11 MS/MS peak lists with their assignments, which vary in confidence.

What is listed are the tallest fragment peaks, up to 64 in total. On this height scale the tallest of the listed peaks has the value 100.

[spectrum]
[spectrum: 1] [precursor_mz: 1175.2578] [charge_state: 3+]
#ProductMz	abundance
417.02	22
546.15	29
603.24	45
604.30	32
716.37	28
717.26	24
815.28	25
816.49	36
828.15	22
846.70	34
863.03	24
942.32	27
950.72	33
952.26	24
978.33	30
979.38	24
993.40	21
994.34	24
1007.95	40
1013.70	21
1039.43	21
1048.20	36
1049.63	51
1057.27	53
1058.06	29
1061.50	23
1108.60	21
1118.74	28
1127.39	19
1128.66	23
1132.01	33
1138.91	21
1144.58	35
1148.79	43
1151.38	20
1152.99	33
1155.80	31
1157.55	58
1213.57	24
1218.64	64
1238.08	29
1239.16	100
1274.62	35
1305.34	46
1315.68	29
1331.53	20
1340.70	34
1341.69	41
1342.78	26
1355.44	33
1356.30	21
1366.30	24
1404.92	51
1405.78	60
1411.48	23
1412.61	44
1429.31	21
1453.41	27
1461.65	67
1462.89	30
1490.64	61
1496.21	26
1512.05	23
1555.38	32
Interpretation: unassigned

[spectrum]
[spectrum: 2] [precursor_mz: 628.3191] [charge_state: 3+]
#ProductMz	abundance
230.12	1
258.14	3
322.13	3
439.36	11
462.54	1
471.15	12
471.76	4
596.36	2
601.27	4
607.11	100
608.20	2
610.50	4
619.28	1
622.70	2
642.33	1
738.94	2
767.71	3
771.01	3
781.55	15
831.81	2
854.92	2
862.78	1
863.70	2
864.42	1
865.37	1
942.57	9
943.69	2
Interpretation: [TMT6plex]-IWLANDGNYREM[Oxidation]R (confidence 0.99)
Matched peaks:
y4	607.11
b11++	781.55
y7++	471.15
b6	942.57
y2	322.13
y12++	771.01
b6 iso1	943.69
y4 iso1	608.20
b12++	854.92

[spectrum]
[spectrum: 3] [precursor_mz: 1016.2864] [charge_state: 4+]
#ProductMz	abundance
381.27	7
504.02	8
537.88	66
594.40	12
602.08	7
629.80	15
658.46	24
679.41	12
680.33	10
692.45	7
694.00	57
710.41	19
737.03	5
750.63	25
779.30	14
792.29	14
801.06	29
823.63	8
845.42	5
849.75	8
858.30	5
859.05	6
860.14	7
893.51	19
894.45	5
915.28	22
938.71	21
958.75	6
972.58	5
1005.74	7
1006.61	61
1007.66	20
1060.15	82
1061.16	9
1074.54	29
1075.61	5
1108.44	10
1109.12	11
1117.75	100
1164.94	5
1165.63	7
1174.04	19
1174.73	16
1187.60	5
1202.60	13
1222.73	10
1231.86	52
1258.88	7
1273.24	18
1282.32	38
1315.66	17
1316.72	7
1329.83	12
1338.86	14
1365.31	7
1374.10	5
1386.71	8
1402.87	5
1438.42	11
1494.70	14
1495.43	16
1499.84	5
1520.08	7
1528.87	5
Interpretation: [TMT6plex]-EASYVNIPVIALTDLDSPSEFVDVAIPC[Carbamidomethyl]NNRGK[TMT6plex] (confidence 0.99)
Matched peaks:
y18++	1117.75
y17++	1060.15
y7++	537.88
b7	1006.61
b11++	694.00
y20++	1231.86
y21++	1282.32
b13++	801.06
y7	1074.54
b12++	750.63
b10++	658.46
b7 iso1	1007.66
y19++	1174.04
b6	893.51
y21-H2O++	1273.24
b10	1315.66
y9++	629.80
b5	779.30
y22++	1338.86
b26++	1494.70
b9	1202.60
y8++	594.40
y22-H2O++	1329.83
y10++	679.41
b25++	1438.42
b19++ or y18-H2O++	1108.44
y20-H2O++	1222.73
b7++	504.02
b11	1386.71
y23-H2O++	1365.31
b10 iso1	1316.72
y9	1258.88
y13++	860.14
y11++	737.03
y8	1187.60
b6 iso1	894.45
b16++	972.58
b12	1499.84
b24++	1402.87
y23++	1374.10
y26++	1528.87

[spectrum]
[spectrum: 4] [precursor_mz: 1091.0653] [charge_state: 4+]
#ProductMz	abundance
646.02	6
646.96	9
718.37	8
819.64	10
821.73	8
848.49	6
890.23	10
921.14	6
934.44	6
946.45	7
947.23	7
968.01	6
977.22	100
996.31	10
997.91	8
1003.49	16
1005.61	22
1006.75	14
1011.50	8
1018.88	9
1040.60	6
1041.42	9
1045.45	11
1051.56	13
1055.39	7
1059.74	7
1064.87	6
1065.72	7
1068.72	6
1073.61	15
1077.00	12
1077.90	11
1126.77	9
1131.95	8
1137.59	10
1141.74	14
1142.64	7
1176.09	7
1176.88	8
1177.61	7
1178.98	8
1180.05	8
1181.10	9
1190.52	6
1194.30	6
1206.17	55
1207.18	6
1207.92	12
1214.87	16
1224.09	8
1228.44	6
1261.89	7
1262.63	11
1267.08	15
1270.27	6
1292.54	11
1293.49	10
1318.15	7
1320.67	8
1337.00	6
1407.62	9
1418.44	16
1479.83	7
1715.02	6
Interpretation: unknown

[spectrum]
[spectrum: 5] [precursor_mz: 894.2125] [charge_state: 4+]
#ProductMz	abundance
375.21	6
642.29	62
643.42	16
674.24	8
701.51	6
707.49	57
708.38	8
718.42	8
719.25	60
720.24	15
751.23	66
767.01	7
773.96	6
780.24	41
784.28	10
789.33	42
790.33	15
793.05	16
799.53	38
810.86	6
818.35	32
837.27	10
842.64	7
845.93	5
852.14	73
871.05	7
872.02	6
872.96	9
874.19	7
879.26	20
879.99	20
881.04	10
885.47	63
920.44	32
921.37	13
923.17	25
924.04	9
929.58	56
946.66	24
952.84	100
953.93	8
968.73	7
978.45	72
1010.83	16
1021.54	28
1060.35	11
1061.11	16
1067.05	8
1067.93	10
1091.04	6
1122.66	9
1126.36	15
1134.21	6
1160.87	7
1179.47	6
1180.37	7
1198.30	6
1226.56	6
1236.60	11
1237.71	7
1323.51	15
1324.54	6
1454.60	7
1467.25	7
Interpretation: [TMT6plex]-C[Carbamidomethyl]DVDVRK[TMT6plex]ELYGNIVMSGGTTMFPGIAER (confidence 0.99)
Matched peaks:
y24+++	952.84
b19+++	852.14
b22+++	978.45
b15+++	751.23
b20+++	885.47
y6	642.29
b4	719.25
b14+++	707.49
y7	789.33
b16+++	780.24
b5	818.35
y8	920.44
y9	1021.54
b23+++ or b13++	1010.83
y6 iso1	643.42
y13	1323.51
b15++	1126.36
b4 iso1	720.24
y7 iso1	790.33
y8 iso1	921.37
y12	1236.60
b14++	1060.35
y12 iso1	1237.71
y14	1454.60
y13 iso1	1324.54
y11	1179.47
b18++	1226.56
b17++	1198.30
y3	375.21

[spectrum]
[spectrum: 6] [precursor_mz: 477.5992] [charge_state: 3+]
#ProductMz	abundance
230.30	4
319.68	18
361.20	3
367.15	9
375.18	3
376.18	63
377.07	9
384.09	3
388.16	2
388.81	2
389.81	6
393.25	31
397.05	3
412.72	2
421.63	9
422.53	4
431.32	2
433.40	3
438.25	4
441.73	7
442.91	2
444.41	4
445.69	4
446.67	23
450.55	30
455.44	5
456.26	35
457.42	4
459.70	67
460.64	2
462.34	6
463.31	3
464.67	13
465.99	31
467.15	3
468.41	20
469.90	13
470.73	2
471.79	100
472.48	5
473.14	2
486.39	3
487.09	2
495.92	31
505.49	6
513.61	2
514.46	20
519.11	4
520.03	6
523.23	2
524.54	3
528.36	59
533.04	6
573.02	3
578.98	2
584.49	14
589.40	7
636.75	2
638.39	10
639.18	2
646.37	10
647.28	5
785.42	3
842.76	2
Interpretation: [TMT6plex]-HVGDM[Oxidation]GNVK[TMT6plex] (confidence 0.99)
Matched peaks:
precursor-H2O+++	471.79
y1	376.18
b8++	528.36
b5++	393.25
b4++	319.68
b7-H2O++	469.90
b4	638.39
y4	646.37
b6++	421.63
y1 iso1	377.07
b1	367.15
y3	589.40
y4 iso1	647.28
a2	438.25
b5	785.42
b3	523.23

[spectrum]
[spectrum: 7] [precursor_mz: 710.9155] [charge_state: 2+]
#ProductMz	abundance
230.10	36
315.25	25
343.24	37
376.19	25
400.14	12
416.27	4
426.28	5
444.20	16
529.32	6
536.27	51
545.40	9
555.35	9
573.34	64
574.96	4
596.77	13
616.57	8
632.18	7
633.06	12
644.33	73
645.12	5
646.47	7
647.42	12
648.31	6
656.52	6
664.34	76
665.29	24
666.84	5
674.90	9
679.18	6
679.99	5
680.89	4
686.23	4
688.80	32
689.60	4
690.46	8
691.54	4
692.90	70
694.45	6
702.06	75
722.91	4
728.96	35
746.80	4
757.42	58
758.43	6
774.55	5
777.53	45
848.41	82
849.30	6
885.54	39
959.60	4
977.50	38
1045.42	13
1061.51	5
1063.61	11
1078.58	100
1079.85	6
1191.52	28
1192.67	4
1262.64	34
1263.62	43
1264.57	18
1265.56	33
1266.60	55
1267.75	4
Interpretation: [TMT6plex]-LTEAIQC[Carbamidomethyl]K[TMT6plex] (confidence 0.99)
Matched peaks:
y7	1078.58
y5	848.41
y3	664.34
precursor-H2O++	702.06
b4	644.33
b3	573.34
b5	757.42
y2	536.27
y4	777.53
b6	885.54
y6	977.50
b1	343.24
y1	376.19
a1	315.25
y3 iso1	665.29
b2	444.20
b7	1045.42
y3-NH3	647.42
a3	545.40
b3-H2O	555.35
y3-H2O	646.47
y5 iso1	849.30
b5 iso1	758.43
y3-NH3 iso1	648.31
y7-NH3	1061.51
b2-H2O	426.28
a2	416.27
y6-H2O	959.60

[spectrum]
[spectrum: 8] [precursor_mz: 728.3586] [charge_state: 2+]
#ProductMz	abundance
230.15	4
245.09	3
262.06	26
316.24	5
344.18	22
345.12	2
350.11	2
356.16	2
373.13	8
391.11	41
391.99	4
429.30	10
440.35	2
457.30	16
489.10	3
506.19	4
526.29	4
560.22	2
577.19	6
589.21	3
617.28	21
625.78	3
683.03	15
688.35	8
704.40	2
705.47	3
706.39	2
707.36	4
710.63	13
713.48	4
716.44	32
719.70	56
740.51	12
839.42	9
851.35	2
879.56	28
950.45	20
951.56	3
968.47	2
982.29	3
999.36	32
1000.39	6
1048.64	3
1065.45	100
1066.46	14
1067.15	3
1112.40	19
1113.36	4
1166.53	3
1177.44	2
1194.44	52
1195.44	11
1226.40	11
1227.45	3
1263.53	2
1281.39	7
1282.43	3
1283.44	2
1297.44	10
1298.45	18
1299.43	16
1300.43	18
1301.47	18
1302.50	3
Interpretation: [TMT6plex]-NIC[Carbamidomethyl]VYADESR (confidence 0.99)
Matched peaks:
b7	1065.45
precursor-H2O++	719.70
b8	1194.44
y3	391.11
y8	999.36
b4	716.44
b5	879.56
y2	262.06
b1	344.18
b3	617.28
b6	950.45
y9	1112.40
b2	457.30
b7 iso1	1066.46
b8 iso1	1195.44
a2	429.30
y7	839.42
y3-H2O	373.13
a4	688.35
y5	577.19
y8 iso1	1000.39
a1	316.24
y4	506.19
y3 iso1	391.99
y9 iso1	1113.36
a8	1166.53
y2-NH3	245.09
b6 iso1	951.56
y8-NH3	982.29
y4-NH3	489.10
a3	589.21
y5-NH3	560.22
b8-NH3	1177.44
b2-NH3	440.35
b9-H2O	1263.53

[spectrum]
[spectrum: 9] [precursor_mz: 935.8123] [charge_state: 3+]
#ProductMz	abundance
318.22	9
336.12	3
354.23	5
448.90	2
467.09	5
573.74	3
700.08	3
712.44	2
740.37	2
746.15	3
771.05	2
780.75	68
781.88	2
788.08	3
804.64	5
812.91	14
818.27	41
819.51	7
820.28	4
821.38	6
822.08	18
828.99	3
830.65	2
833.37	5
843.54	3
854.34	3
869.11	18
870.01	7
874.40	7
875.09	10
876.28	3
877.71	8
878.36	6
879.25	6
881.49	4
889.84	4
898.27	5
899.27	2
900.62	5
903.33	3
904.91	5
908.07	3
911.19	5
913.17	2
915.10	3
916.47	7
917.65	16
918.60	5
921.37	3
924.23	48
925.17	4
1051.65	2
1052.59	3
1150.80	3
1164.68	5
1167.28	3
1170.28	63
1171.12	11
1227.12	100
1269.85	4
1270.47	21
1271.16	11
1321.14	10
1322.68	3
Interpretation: no confident match

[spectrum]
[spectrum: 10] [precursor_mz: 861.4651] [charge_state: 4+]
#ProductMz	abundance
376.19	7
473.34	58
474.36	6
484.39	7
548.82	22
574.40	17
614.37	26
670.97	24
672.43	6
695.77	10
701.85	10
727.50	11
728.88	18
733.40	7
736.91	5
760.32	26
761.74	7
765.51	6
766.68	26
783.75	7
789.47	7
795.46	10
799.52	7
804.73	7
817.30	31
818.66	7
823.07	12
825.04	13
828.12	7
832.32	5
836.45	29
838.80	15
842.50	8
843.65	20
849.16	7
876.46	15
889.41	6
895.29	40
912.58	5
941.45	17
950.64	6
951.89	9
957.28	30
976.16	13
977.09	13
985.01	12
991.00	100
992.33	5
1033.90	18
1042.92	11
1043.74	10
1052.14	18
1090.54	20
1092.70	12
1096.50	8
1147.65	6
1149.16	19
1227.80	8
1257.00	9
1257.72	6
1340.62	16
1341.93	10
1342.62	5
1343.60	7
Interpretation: [TMT6plex]-EFNIYAEMLPC[Carbamidomethyl]TQK[TMT6plex]ISELGWTPK[TMT6plex] (confidence 0.99)
Matched peaks:
y2	473.34
y5	817.30
b8++	614.37
y4	760.32
b9++	670.97
b15++	1149.16
y14++	1052.14
y3	574.40
b9	1340.62
b14++	1092.70
y14+++	701.85
b17++	1257.00
b7	1096.50
b4	733.40
y1	376.19
y2 iso1	474.36
y6-H2O	912.58

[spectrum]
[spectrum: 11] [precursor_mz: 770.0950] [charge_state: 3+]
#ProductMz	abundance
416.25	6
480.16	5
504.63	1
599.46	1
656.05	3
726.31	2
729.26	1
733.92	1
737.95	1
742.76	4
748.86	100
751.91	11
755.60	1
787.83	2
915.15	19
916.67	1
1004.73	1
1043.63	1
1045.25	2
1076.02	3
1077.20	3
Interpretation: unassigned

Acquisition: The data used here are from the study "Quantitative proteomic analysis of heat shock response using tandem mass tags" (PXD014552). The specimen is from Saccharomyces cerevisiae. Yeast proteome changes during the heat shock response were quantified with TMT 2-plex labelling to assess the precision of peptide-level quantitation using multinotch MS3. Each labelled mix combines two conditions, was fractionated by basic-pH reversed-phase chromatography, and was analysed as a series of fractions; three such experiments were run. Expect fragment mass errors of up to 0.5 m/z.